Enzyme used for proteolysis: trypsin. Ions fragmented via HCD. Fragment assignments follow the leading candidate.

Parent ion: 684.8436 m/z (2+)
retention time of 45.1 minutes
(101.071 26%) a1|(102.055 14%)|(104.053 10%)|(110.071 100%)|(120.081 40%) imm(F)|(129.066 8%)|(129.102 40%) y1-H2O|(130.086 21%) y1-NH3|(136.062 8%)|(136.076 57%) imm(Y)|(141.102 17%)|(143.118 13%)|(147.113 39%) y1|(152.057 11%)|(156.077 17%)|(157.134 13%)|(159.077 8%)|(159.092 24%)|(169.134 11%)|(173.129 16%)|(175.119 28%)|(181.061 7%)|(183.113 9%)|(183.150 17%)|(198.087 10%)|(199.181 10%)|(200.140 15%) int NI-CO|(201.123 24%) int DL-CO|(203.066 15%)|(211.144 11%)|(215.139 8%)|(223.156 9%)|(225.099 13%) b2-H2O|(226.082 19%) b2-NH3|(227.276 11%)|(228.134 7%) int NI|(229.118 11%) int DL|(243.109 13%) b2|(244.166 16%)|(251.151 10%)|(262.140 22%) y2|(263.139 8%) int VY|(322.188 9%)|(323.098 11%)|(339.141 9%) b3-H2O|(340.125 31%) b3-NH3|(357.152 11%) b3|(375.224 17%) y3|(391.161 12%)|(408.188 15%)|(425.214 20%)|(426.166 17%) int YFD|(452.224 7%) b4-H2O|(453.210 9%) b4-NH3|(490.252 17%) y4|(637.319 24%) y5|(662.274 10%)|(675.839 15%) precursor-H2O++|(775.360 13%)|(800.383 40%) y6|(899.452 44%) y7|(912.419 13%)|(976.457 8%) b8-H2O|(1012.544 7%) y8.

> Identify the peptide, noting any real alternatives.
QNNIVYFDLDK
Confidence in the match: confident

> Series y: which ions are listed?
y1, y2, y3, y4, y5, y6, y7 and y8.

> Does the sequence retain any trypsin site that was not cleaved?
No site was missed.

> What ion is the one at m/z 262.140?
m/z: 262.140 | Ion: y2 | Description: the last 2 residues (DK), charge 1+